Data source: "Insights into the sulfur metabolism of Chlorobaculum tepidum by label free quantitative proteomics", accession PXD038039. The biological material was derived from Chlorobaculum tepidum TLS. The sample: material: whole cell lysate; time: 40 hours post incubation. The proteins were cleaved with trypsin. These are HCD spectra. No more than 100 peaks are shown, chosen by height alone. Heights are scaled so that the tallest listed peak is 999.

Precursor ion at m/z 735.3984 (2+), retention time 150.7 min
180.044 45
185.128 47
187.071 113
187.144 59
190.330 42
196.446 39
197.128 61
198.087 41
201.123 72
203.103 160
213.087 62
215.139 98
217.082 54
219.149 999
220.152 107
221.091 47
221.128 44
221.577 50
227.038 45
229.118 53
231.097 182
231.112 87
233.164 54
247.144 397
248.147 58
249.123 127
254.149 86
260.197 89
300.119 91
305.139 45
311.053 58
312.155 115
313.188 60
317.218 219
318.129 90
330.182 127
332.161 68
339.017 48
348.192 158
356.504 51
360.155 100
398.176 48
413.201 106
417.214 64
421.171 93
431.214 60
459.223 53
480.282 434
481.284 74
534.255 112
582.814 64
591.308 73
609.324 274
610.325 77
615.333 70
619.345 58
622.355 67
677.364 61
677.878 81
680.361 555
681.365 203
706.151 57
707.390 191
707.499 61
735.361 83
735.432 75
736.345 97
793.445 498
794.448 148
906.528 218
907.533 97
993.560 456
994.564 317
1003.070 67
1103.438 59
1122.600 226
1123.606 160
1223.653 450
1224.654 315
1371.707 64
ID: VFTESLLAEYGIK
ID confidence: confident
PTMs: none
Calculated monoisotopic mass: 1468.7813 Da
Mass error: +0.6 ppm
Share of listed intensity explained: 74%
Cleavages seen: 10 of 12
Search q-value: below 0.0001
From protein: Sulfide-quinone reductase, putative (CT0117, Q8KG51)
Location: 235-247
Observed mass: 1468.782 Da
Order not fixed by the main ion series: V1-F2, I12-K13
Fragment ions: 260.197 = y2; 317.218 = y3; 480.282 = y4; 609.324 = y5; 680.361 = y6; 793.445 = y7; 906.528 = y8; 993.560 = y9; 1122.600 = y10; 1223.653 = y11; 247.144 = b2; 348.192 = b3; 591.308 = y5-H2O; 330.182 = b3-H2O; 459.223 = b4-H2O; 219.149 = a2; 185.128 = internal LA; 201.123 = internal SL; 203.103 = internal TE-CO; 213.087 = internal TE-H2O; 217.082 = internal ES; 221.091 = internal YG; 221.128 = internal FT-CO; 231.097 = internal TE; 231.112 = internal FT-H2O; 249.123 = internal FT; 300.119 = internal TES-H2O; 318.129 = internal TES; 421.171 = internal AEYG; 431.214 = internal TESL; 220.152 = a2 13C; 248.147 = b2 13C; 481.284 = y4 13C; 610.325 = y5 13C; 681.365 = y6 13C; 794.448 = y7 13C; 907.533 = y8 13C; 994.564 = y9 13C; 1123.606 = y10 13C; 1224.654 = y11 13C